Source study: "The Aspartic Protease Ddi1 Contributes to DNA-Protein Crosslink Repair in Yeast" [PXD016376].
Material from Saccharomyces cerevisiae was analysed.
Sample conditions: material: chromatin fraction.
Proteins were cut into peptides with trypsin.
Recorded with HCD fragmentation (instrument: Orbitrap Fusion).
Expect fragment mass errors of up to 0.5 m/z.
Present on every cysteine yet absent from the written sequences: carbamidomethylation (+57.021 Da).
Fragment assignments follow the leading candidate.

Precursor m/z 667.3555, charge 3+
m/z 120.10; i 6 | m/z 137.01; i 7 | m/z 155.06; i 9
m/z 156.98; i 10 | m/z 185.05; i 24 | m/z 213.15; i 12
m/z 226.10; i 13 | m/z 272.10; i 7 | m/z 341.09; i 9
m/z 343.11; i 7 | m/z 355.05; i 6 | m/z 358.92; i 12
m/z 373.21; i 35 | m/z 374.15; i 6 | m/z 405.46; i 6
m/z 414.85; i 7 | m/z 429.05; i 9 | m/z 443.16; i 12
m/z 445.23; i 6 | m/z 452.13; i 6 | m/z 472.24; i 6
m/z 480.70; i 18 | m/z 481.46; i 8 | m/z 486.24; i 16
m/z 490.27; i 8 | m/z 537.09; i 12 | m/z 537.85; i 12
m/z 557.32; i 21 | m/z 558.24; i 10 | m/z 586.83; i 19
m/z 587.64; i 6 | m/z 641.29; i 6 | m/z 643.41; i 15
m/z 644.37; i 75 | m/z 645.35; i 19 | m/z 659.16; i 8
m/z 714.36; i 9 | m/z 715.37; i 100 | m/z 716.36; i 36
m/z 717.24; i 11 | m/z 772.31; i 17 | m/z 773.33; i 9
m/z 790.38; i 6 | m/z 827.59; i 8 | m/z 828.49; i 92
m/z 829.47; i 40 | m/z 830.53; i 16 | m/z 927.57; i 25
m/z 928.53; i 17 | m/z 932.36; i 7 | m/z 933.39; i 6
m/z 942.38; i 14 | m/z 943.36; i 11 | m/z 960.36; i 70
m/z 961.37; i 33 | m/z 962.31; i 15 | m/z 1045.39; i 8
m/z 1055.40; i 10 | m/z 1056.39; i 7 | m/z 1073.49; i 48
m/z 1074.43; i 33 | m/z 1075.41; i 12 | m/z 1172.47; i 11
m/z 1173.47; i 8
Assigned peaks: 155.06: y1 +K[Label:13C(6)15N(2)] | 226.10: y2 +A | 373.21: y3 +F | 486.24: y4 +L | 557.32: y5 +A | 644.37: y6 +S | 715.37: y7 +A | 828.49: y8 +L | 414.85: y8++ | 927.57: y9 +V | 772.31: b7 | 452.13: b8++ +M | 960.36: b9 +G | 480.70: b9++ | 1073.49: b10 +L | 537.09: b10++ | 1172.47: b11 +V | 586.83: b11++ | 137.01: y1-H2O | 942.38: b9-H2O | 1055.40: b10-H2O | 643.41: b12++ or b6 | 120.10: imm F | 374.15: y3 iso1 | 558.24: y5 iso1 | 645.35: y6 iso1 | 716.36: y7 iso1 | 773.33: b7 iso1 | 829.47: y8 iso1 | 928.53: y9 iso1 | 961.37: b9 iso1 | 1056.39: b10-H2O iso1 | 1074.43: b10 iso1 | 1173.47: b11 iso1
First choice: LPTEDSEMGLVLASALFAK[Label:13C(6)15N(2)] (98%)
Mods: a heavy SILAC label on K19; Calculated mass: 1999.0427 Da; Explained intensity: 75%; Backbone bonds with an ion: 12 of 18; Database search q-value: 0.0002; Protein: NADH-cytochrome b5 reductase 2 (MCR1, P36060); Taxon: Saccharomyces cerevisiae; Precursor neutral mass: 1999.045 Da; Order not shown by the fragments: L1-E7